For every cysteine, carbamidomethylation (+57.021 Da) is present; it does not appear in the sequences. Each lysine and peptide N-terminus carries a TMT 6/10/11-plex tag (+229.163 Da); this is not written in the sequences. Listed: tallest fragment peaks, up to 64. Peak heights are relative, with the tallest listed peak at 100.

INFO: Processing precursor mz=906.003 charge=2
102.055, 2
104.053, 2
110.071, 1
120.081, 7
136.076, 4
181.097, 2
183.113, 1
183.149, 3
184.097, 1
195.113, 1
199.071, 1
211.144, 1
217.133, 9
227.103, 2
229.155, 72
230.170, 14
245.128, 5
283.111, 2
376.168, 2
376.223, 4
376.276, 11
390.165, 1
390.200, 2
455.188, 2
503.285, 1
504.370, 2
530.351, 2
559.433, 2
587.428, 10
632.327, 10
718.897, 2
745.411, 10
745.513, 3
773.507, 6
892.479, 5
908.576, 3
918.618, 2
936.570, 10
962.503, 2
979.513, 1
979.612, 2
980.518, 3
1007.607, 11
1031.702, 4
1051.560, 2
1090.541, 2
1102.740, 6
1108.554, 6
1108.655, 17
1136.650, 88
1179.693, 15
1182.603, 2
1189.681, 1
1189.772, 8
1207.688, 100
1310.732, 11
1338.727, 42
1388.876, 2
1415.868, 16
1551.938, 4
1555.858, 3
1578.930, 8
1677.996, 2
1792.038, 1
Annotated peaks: 229.16 = y(2)+ | 376.22 = y(3)+ | 587.43 = b(1)+ | 773.51 = b(2)+ | 936.57 = b(3)+ | 1007.61 = b(4)+ | 1136.65 = b(5)+ | 1207.69 = b(6)+ | 1338.73 = b(7)+ | 211.14 = y(2)-H2O+ | 1189.68 = b(6)-H2O+ | 559.43 = a(1)+ | 745.51 = a(2)+ | 908.58 = a(3)+ | 979.61 = a(4)+ | 1108.66 = a(5)+ | 1179.69 = a(6)+ | 1310.73 = a(7)+ | 217.13 = internal PF-CO | 245.13 = internal PF | 376.17 = internal MPF | 102.06 = imm E | 104.05 = imm M | 120.08 = imm F | 136.08 = imm Y | 230.17 = intact tag
Peptide: KWYAEAMPFPL
Estimated confidence: near certain, 99%
Modified residues: only the fixed ones
Theoretical neutral mass: 1809.9893 Da
Explained intensity: 77%
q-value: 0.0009
Protein: Metaxin-1 (MTX1, Q13505)
Position in protein: 274-284
Taxon: Homo sapiens
Observed mass: 1809.991 Da
Termini: one end was not made by the enzyme
Residues whose order the peaks leave open: P10-L11

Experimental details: The material is from Homo sapiens. Sample conditions: material: esophageal biopsy; multiplexed: Barrett's esophagus, paired adjacent normal and non-Barrett's control biopsies. Digestion: trypsin. MS instrument: Q Exactive HF-X. Note that fragments of known charge are reported as if singly charged.